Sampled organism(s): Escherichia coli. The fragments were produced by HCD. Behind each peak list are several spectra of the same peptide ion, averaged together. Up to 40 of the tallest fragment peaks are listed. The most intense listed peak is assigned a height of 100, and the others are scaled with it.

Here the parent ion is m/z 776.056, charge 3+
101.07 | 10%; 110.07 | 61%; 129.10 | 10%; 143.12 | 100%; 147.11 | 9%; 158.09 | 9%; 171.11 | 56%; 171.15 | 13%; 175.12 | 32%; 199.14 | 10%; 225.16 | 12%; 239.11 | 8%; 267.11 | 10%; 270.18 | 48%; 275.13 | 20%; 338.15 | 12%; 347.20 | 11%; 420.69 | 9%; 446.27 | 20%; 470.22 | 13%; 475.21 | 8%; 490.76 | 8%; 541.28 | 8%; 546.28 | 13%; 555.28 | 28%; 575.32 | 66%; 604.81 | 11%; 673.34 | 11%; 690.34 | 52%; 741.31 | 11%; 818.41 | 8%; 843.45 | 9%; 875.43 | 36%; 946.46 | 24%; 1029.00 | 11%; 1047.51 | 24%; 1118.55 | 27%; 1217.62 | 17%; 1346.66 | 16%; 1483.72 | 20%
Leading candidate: GLVVEAHHHEVATAGQN(+0.98)EVATR, probability 0.99
Calculated monoisotopic mass: 2325.1462 Da; Bonds covered: 15 of 21; Protein match: Glutamine synthetase (glnA, P0A9C5); Organism: Escherichia coli; Residues whose order the peaks leave open: G1-L2, V4-H8, A20-T21
Assigned peaks: 101.07: imm(Q) | 110.07: imm(H) | 143.12: a2 | 158.09: y1-NH3 | 171.11: b2 | 171.15: internal VV-CO | 175.12: y1 | 199.14: internal VV | 239.11: internal HE-CO | 267.11: internal HE | 270.18: b3 | 275.13: internal HH | 338.15: internal EAH | 347.20: y3 | 446.27: y4 | 475.21: internal EAHH | 490.76: b9^2 | 546.28: b10-H2O^2 | 555.28: b10^2 | 575.32: y5 | 604.81: b11^2 | 690.34: y6 | 818.41: y7 | 843.45: b8 | 875.43: y8 | 946.46: y9 | 1029.00: y19^2 | 1047.51: y10 | 1118.55: y11 | 1217.62: y12 | 1346.66: y13 | 1483.72: y14